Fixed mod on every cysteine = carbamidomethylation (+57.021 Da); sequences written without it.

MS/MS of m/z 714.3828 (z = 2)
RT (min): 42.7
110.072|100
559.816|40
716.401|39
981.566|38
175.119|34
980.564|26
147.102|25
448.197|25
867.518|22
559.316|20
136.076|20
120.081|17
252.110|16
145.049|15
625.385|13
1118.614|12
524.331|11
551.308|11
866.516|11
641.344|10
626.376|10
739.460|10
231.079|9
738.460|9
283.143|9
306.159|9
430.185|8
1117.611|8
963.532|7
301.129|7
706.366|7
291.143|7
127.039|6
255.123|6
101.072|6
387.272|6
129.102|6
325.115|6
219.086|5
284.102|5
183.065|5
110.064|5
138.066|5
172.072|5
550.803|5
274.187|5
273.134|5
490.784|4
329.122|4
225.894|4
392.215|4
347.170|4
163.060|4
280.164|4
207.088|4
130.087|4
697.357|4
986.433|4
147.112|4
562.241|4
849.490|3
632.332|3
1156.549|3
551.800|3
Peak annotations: 101.072 [Imm-Q], 110.072 [Imm-H], 120.081 [Imm-F], 136.076 [Imm-Y], 175.119 [y1], 252.110 [internal HN], 273.134 [internal YH-28], 274.187 [y2], 283.143 [a2], 301.129 [internal YH], 387.272 [y3], 430.185 [b3-18], 448.197 [b3], 490.784 [y8^2], 524.331 [y4], 550.803 [y9-17^2], 559.316 [y9^2], 562.241 [b4], 625.385 [y5], 632.332 [y10-17^2], 738.460 [y6], 849.490 [y7-17], 866.516 [y7], 963.532 [y8-17], 980.564 [y8], 1117.611 [y9]
Putative IDs:
#1 FYHNQLTHLVR - 0.99
Modifications: none; Chemical formula: C66H98N20O16; Calculated monoisotopic mass: 1426.7470 Da; Explained intensity: 51%; Backbone bonds with an ion: 9 of 10; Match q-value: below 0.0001; Organism: Chlamydomonas reinhardtii; Neutral mass: 1426.751 Da

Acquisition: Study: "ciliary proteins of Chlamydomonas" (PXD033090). organism=Chlamydomonas reinhardtii. Experimental condition: strain: 21gr (CC-1690, mt+); genotype: wild type; material: cilia. Enzymatic digestion was performed using trypsin. Note that the data were acquired on Q Exactive HF with HCD fragmentation.